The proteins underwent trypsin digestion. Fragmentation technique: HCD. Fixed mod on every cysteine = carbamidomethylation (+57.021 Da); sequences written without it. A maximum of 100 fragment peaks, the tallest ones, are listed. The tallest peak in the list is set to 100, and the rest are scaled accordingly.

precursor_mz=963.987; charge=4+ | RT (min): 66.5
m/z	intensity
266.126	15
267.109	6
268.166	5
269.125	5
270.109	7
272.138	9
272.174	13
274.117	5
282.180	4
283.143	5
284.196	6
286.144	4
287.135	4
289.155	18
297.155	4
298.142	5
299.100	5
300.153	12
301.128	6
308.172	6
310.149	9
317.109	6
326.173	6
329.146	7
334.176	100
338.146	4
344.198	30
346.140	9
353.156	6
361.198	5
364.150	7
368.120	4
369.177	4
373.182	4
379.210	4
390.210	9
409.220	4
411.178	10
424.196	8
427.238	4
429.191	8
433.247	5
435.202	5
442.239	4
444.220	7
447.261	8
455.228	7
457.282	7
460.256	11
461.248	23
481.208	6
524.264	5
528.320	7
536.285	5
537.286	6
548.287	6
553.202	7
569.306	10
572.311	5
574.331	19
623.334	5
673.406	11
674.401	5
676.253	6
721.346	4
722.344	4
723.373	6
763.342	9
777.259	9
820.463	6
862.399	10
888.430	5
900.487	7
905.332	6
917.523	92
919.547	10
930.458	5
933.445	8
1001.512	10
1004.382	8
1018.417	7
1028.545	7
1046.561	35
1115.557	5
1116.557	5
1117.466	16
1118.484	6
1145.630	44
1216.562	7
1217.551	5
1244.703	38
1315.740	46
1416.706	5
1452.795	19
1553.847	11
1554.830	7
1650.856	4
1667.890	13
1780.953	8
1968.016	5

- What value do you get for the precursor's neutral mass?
  It comes to 3851.919 Da, via (m/z − 1.00728) × 4.

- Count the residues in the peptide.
  33 residues long.

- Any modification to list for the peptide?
  Nope.

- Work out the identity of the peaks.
  y3 +TNR: 390.210
y4 +A: 461.248
y5 +I: 574.331
y6 +V: 673.406
y7 +F: 820.463
y8 +P: 917.523
y9 +E: 1046.561
y10 +V: 1145.630
y11 +V: 1244.703
y12 +A: 1315.740
y13 +H: 1452.795
y14 +T: 1553.847
y15 +N: 1667.890
b3 +AYV: 334.176
b4 +I: 447.261
y2-NH3: 272.138
y3-NH3: 373.182
y4-NH3: 444.220
y8-NH3: 900.487
y9-H2O: 1028.545
y15-NH3: 1650.856
b5-H2O: 528.320
internal HQ: 266.126
internal ATN-H2O: 269.125
internal VIA: 284.196
internal ATN: 287.135
internal NDS-H2O: 299.100
internal YH: 301.128
internal HAV: 308.172
internal THA: 310.149
internal NDS: 317.109
internal VEP: 326.173
internal VND: 329.146
internal PFV: 344.198
internal NTH: 353.156
internal HQL: 379.210
internal THAV: 409.220
internal SHW: 411.178
internal NTHA: 424.196
internal YHQ: 429.191
internal PFVI: 457.282
internal SHWL: 524.264

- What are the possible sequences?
  AYVIVNDSCYHQLVSHWLNTHAVVEPFVIATNR (99%)